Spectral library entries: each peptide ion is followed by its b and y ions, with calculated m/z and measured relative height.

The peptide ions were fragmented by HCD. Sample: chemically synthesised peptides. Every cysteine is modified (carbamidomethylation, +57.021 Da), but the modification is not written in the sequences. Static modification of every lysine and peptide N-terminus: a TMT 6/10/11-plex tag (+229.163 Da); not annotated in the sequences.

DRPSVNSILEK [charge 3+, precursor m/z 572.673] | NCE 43
251.1528 ... 9% b2++
299.6791 ... 6% b3++
309.7048 ... 2% y3++
343.1952 ... 7% b4++
345.1971 ... 18% b1
376.2757 ... 78% y1
449.7508 ... 35% b6++
493.2668 ... 69% b7++
501.2982 ... 11% b2
505.3183 ... 85% y2
549.8089 ... 24% b8++
606.3509 ... 17% b9++
618.4024 ... 100% y3
670.8722 ... 10% b10++
685.3831 ... 3% b4
686.4115 ... 8% y10++
731.4865 ... 15% y4
784.4515 ... 4% b5
818.5185 ... 12% y5
898.4944 ... 8% b6
932.5614 ... 7% y6
985.5264 ... 20% b7
1098.6105 ... 10% b8
1211.6946 ... 4% b9
1215.7146 ... 6% y9
1340.7372 ... 5% b10

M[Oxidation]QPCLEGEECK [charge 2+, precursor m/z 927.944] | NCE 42
376.2757 ... 98% y1
377.2056 ... 76% b1
505.2642 ... 23% b2
536.3064 ... 100% y2
665.3490 ... 70% y3
762.3476 ... 4% b4
794.3916 ... 22% y4
851.4130 ... 100% y5
980.4556 ... 39% y6
1093.5397 ... 28% y7
1253.5703 ... 12% y8
1350.6230 ... 44% y9

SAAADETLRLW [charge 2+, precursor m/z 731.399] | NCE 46
205.0972 ... 15% y1
317.2022 ... 40% b1
318.1812 ... 8% y2
388.2393 ... 39% b2
459.2765 ... 51% b3
474.2823 ... 9% y3
530.3136 ... 35% b4
572.8116 ... 3% b9++
587.3664 ... 7% y4
645.3405 ... 100% b5
688.4141 ... 12% y5
774.3831 ... 45% b6
817.4567 ... 22% y6
875.4308 ... 18% b7
932.4836 ... 2% y7
988.5148 ... 4% b8
1003.5208 ... 3% y8
1074.5579 ... 3% y9
1145.5950 ... 3% y10

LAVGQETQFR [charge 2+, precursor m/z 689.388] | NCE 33
175.1190 ... 71% y1
322.1874 ... 11% y2
343.2543 ... 100% b1
414.2914 ... 91% b2
433.2118 ... 6% y7++
450.2459 ... 8% y3
513.3598 ... 70% b3
551.2936 ... 46% y4
570.3813 ... 19% b4
698.4398 ... 36% b5
808.3948 ... 7% y6
827.4824 ... 41% b6
865.4163 ... 50% y7
928.5301 ... 17% b7
964.4847 ... 31% y8
1035.5217 ... 64% y9
1056.5887 ... 18% b8
1203.6571 ... 13% b9

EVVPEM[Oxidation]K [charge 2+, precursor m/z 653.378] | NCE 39
359.2128 ... 78% b1
375.2069 ... 3% y4++
376.2757 ... 20% y1
458.2812 ... 100% b2
523.3112 ... 4% y2
557.3496 ... 94% b3
654.4024 ... 1% b4
749.4065 ... 15% y4
783.4450 ... 7% b5
848.4749 ... 2% y5
947.5433 ... 1% y6

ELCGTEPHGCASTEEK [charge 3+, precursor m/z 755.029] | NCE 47
359.2128 ... 100% b1
376.2757 ... 51% y1
472.2969 ... 79% b2
505.3183 ... 33% y2
577.2791 ... 7% b8++
624.2980 ... 4% y9++
632.3275 ... 46% b3
634.3609 ... 22% y3
689.3490 ... 55% b4
735.4086 ... 14% y4
790.3967 ... 50% b5
822.4406 ... 19% y5
893.4777 ... 14% y6
919.4393 ... 62% b6
1016.4920 ... 4% b7
1053.5084 ... 6% y7
1110.5299 ... 11% y8

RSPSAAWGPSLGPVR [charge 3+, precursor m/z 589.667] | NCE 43
175.1190 ... 65% y1
186.1237 ... 2% y3++
193.6393 ... 11% b1++
237.1553 ... 4% b2++
271.1765 ... 4% y5++
274.1874 ... 2% y2
314.6925 ... 2% y6++
329.1977 ... 22% b4++
363.2189 ... 7% y7++
364.7163 ... 35% b5++
371.2401 ... 17% y3
400.2348 ... 30% b6++
428.2616 ... 60% y4
473.3033 ... 5% b2
493.2745 ... 13% b7++
521.7852 ... 33% b8++
541.3456 ... 30% y5
570.3116 ... 5% b9++
599.3224 ... 3% y12++
613.8276 ... 23% b10++
628.3777 ... 52% y6
657.3881 ... 8% b4
670.3696 ... 2% b11++
698.8804 ... 9% b12++
725.4304 ... 52% y7
728.4252 ... 28% b5
782.4519 ... 100% y8
799.4623 ... 35% b6
968.5312 ... 14% y9
985.5417 ... 4% b7
1039.5684 ... 6% y10
1042.5631 ... 9% b8
1294.6902 ... 3% y13

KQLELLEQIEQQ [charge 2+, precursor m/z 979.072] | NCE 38
147.0764 ... 38% y1
275.1350 ... 13% y2
404.1776 ... 2% y3
517.2617 ... 1% y4
587.4281 ... 17% b1
592.3943 ... 64% b6++
656.9156 ... 100% b7++
715.4867 ... 11% b2
720.9449 ... 98% b8++
777.4870 ... 10% b9++
828.5707 ... 8% b3
842.0083 ... 10% b10++
906.0376 ... 1% b11++
957.6133 ... 24% b4
1070.6974 ... 20% b5
1183.7815 ... 13% b6
1312.8241 ... 14% b7
1440.8827 ... 5% b8

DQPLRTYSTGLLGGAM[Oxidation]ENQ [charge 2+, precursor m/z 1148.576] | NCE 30
147.0764 ... 14% y1
261.1194 ... 29% y2
345.1971 ... 100% b1
473.2557 ... 36% b2
537.1973 ... 14% y4
683.3926 ... 14% b4
722.2774 ... 21% y7
731.3986 ... 14% b11++
787.9406 ... 29% b12++
816.4514 ... 14% b13++
835.3615 ... 14% y8
839.4937 ... 7% b5
844.9621 ... 21% b14++
880.4807 ... 50% b15++
953.9984 ... 36% b16++
1018.5197 ... 36% b17++
1075.5411 ... 64% b18++
1103.6046 ... 21% b7
1190.6367 ... 7% b8
1291.6843 ... 14% b9
1461.7899 ... 21% b11
1574.8740 ... 29% b12
1631.8954 ... 14% b13
1759.9540 ... 14% b15
1951.9542 ... 7% y18

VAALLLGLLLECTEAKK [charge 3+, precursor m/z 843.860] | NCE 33
329.2386 ... 54% b1
376.2757 ... 36% y1
400.2757 ... 31% b2
402.7890 ... 34% y3++
467.3103 ... 9% y4++
471.3128 ... 57% b3
517.8342 ... 15% y5++
584.3969 ... 75% b4
597.8495 ... 42% y6++
662.3708 ... 27% y7++
697.4810 ... 100% b5
718.9128 ... 43% y8++
733.5336 ... 16% y2
775.4548 ... 33% y9++
804.5707 ... 23% y3
810.5651 ... 53% b6
831.9969 ... 20% y10++
860.5076 ... 69% y11++
867.5865 ... 99% b7
917.0496 ... 55% y12++
933.6133 ... 21% y4
973.5917 ... 36% y13++
980.6706 ... 51% b8
1030.1337 ... 22% y14++
1034.6610 ... 22% y5
1065.6522 ... 20% y15++
1077.6522 ... 12% b16++
1093.7546 ... 31% b9
1101.1708 ... 33% y16++
1194.6917 ... 44% y6
1206.8387 ... 8% b10
1323.7343 ... 51% y7
1335.8813 ... 11% b11
1436.8184 ... 42% y8
1549.9023 ... 23% y9
1662.9865 ... 5% y10
1720.0079 ... 15% y11
1833.0919 ... 7% y12

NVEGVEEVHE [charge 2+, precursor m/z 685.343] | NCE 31
285.1194 ... 100% y2
344.2131 ... 5% b1
384.1878 ... 16% y3
443.2816 ... 6% b2
513.2303 ... 4% y4
572.3242 ... 9% b3
611.8169 ... 29% b9++
629.3456 ... 8% b4
642.2729 ... 2% y5
728.4140 ... 16% b5
798.3629 ... 2% y7
857.4566 ... 14% b6
986.4992 ... 42% b7
1085.5676 ... 41% b8